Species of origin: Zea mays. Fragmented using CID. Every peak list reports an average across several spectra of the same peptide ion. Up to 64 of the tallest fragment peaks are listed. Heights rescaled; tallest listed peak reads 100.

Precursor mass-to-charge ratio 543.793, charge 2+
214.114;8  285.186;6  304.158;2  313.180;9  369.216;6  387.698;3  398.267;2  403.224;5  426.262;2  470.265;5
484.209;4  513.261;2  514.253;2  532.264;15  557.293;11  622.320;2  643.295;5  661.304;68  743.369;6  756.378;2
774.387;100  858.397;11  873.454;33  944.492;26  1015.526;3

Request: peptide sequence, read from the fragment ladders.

Precursor at m/z 543.793 and 2+, hence neutral mass 1085.571 Da.

The y series is read from the C-terminus and starts from water plus a proton (19.018):
y2 304.158: +285.140 = a gap that may be E + R, or V + W (this step gives no order)
y3 403.224: +99.066 = V
y4 532.264: +129.040 = E
y5 661.304: +129.040 = E
y6 774.387: +113.083 = L/I
y7 873.454: +99.067 = V
y8 944.492: +71.038 = A
y9 1015.526: +71.034 = A
Gap between the last y ion and the whole peptide (MH+): 71.05 = A

In the b series, reading runs from the N-terminus and begins at a proton (1.007):
b? 214.114: +213.107 = a gap that may be G + R, or N + V (this step gives no order)
b? 313.180: +99.066 = V
b? 426.262: +113.082 = L/I

Reading, N- to C-terminus: AAAVLEEV{285.140} (unresolved stretches are given as masses). L stands for leucine or isoleucine, which have the same mass.

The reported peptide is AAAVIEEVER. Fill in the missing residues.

ER accounts for the 285.140 gap (calc. 285.144).
The whole peptide comes to 1085.572 Da, against 1085.571 measured.

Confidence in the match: confident
Fragment assignments:
m/z 304.158: y_2
m/z 403.224: y_3
m/z 532.264: y_4
m/z 661.304: y_5
m/z 774.387: y_6
m/z 387.698: y_6^2+
m/z 873.454: y_7
m/z 944.492: y_8
m/z 1015.526: y_9
m/z 214.114: b_3
m/z 313.180: b_4
m/z 426.262: b_5
m/z 514.253: y_4-H2O
m/z 643.295: y_5-H2O
m/z 756.378: y_6-H2O
m/z 285.186: a_4
m/z 398.267: a_5